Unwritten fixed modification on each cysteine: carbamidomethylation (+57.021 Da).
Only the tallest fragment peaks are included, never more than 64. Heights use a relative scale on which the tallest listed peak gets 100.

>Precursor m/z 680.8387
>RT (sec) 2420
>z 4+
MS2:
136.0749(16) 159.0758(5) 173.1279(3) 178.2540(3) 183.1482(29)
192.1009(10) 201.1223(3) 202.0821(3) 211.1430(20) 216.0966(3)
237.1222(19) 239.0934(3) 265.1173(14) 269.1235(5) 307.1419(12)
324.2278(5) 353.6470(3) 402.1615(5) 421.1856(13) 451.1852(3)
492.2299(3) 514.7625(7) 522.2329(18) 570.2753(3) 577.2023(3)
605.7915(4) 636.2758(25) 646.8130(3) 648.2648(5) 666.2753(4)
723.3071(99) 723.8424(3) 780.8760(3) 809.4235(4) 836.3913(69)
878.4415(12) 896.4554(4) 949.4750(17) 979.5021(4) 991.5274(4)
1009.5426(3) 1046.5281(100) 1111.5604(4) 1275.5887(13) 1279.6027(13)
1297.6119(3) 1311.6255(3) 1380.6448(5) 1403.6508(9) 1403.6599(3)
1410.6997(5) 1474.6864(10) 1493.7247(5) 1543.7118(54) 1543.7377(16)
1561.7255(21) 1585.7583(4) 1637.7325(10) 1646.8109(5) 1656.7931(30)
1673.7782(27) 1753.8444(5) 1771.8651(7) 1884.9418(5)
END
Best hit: YTN(deam)ANTPDRLQQASLPLLSNTNCK (75%); or YTNAN(deam)TPDRLQQASLPLLSNTNCK (20%)
Localization is not certain.
Marked peaks (top candidate):
136.0749 Y immonium
159.0758 internal-AS
173.1279 internal-SL-CO
183.1482 internal-LP-CO
201.1223 internal-SL
202.0821 internal-SN
211.1430 internal-LP
216.0966 internal-NT
237.1222 a2
265.1173 b2
307.1419 y2
324.2278 internal-LPL
353.6470 y6-NH3++
402.1615 internal-TN(deam)AN
421.1856 y3
451.1852 b4
514.7625 y9-H2O++
522.2329 y4
636.2758 y5
648.2648 b6-H2O
666.2753 b6
723.3071 y6
836.3913 y7
949.4750 y8
979.5021 y17++
1046.5281 y9
1275.5887 b11
1403.6508 b12
1474.6864 b13
1543.7118 b14-H2O
1561.7255 b14
1656.7931 b15-H2O
1753.8444 b16-H2O
1771.8651 b16
1884.9418 b17

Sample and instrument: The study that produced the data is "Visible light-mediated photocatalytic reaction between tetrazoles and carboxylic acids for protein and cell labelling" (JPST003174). The proteins were cleaved with trypsin. Peptide fragmentation: HCD.